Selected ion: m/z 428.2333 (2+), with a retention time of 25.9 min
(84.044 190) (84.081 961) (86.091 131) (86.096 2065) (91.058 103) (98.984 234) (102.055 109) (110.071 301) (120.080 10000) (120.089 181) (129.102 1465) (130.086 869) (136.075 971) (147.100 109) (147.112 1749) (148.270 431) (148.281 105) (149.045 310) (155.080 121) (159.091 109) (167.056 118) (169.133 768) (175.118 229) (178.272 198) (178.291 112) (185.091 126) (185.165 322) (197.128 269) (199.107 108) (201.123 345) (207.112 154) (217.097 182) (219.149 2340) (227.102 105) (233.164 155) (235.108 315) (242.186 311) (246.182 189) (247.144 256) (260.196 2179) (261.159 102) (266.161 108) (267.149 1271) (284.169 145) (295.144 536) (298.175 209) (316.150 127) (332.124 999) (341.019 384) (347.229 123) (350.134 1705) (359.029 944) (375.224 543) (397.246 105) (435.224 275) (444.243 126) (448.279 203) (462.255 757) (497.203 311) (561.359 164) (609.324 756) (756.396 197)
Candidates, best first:
#1 VFFSDLK | near certain
Chemical formula: C42H62N8O11 | Calculated mass: 854.4538 Da | Mass error: -2.1 ppm | Backbone bonds with an ion: 6 of 6 | Protein match: Thrombospondin-1 (THBS1, P07996) | Taxon: Homo sapiens | Precursor neutral mass: 854.452 Da | Cleavage: one end was not made by the enzyme | Residues the ladder does not order: none
Labelled peaks:
84.081: immonium K-NH3
86.096: immonium L/I
120.080: immonium F
129.102: y1-H2O
130.086: y1-NH3
147.112: y1
207.112: int. FS-CO
217.097: int. FS-H2O
219.149: a2
235.108: int. FS
242.186: y2-H2O
247.144: b2
260.196: y2
267.149: int. FF-CO
295.144: int. FF
316.150: int. SDL
332.124: int. FSD-H2O
350.134: int. FSD
375.224: y3
444.243: y4-H2O
462.255: y4
497.203: int. FFSD
609.324: y5
756.396: y6

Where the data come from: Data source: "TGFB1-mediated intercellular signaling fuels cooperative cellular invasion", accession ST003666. Sample from Homo sapiens. Experimental condition: material: conditioned medium; strain: leader subpopulation. Cleavage enzyme: trypsin. Setup: Thermo Orbitrap Fusion Lumos Tribrid, HCD.